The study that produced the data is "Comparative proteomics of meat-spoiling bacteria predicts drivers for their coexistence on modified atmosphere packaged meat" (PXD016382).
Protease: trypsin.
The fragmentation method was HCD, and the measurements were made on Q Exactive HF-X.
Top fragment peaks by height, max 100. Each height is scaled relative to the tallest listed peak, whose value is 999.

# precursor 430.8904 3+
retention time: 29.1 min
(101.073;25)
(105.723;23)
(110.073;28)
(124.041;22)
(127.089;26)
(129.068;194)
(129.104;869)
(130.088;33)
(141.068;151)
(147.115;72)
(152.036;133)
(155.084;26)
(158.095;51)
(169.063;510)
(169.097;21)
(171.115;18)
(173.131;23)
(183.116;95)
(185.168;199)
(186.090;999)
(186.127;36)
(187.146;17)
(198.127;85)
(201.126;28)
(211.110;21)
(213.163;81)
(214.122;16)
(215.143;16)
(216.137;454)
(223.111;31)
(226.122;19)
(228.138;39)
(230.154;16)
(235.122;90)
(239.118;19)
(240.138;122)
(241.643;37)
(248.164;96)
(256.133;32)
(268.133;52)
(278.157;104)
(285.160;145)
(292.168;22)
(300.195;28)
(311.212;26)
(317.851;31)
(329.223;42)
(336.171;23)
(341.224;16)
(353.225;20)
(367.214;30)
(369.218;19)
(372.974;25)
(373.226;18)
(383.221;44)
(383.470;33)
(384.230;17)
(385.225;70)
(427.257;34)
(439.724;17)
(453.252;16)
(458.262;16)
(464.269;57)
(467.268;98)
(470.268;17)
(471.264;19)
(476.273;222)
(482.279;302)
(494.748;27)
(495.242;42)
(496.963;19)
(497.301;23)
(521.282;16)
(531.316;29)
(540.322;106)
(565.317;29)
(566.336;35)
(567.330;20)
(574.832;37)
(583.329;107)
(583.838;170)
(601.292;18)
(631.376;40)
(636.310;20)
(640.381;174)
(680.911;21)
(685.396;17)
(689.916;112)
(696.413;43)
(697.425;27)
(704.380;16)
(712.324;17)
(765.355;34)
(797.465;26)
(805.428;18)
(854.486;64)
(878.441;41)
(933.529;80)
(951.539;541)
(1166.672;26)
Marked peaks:
- y1 +K, 147.115
- y2 +M, 278.157
- y4 +KD, 521.282
- y5 +D, 636.310
- y6 +E, 765.355
- y7 +I, 878.441
- y7²⁺, 439.724
- y8³⁺ +Q, 336.171
- b2 +AN, 186.090
- b3 +V, 285.160
- y1-H2O, 129.104
- y1-NH3, 130.088
- y8-H2O²⁺, 494.748
- y8-NH3²⁺, 495.242
- b2-NH3, 169.063
- b3-NH3, 268.133
- a2, 158.095
- int VQI, 341.224
- int VQIE, 470.268
- imm. Q, 101.073
ID: ANVQIEDKDMK (0.99)
PTMs: none
Calculated monoisotopic mass: 1289.6286 Da
Precursor error: +16.1 ppm
Intensity explained: 37%
Bonds covered: 8 of 10
From protein: Foldase protein PrsA (prsA, A0A2R7ZZ56)
Residues: 268-278
Neutral mass: 1289.649 Da
Residues whose order the peaks leave open: A1-N2, K8-D9